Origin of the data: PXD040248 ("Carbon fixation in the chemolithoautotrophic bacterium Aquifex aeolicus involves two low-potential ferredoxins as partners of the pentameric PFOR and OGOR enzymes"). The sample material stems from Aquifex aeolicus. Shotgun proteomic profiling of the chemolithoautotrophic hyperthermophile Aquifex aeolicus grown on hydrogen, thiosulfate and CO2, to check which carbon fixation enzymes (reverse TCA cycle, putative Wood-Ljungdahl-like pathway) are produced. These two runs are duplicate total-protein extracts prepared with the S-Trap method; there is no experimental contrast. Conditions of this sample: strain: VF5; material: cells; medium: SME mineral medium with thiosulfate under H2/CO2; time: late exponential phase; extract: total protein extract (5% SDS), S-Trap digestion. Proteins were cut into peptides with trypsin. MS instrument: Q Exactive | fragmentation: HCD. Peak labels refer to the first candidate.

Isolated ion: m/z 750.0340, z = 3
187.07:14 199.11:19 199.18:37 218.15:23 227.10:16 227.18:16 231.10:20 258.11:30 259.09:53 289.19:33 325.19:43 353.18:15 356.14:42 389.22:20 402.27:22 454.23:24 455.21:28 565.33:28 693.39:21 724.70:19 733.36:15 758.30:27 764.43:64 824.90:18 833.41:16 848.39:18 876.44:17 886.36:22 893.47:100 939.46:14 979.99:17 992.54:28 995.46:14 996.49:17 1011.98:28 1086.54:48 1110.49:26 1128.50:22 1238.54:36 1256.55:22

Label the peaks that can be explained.
187.07 → b2
218.15 → y2
258.11 → b3
289.19 → y3
353.18 → b4-H2O
402.27 → y4
454.23 → b5-H2O
565.33 → y5
693.39 → y6
764.43 → y7
824.90 → y14^2+
848.39 → b8-H2O
876.44 → y8-NH3
893.47 → y8
939.46 → y16^2+
992.54 → y9
995.46 → b9-H2O
1110.49 → b10-H2O
1128.50 → b10
1238.54 → b11-H2O
1256.55 → b11

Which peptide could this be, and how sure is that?
EGAITQHEFDQVEAQYLAAK
P(correct): 0.99
Not ruled out: none found

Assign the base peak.
The peak at m/z 893.47 comes from y8, that is, the last 8 residues (EAQYLAAK), charge 1+.

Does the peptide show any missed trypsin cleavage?
Zero.

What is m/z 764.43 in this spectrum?
m/z: 764.43 | Ion: y7 | Description: the last 7 residues (AQYLAAK), charge 1+

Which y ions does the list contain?
y2, y3, y4, y5, y6, y7, y8, y9, y14 and y16.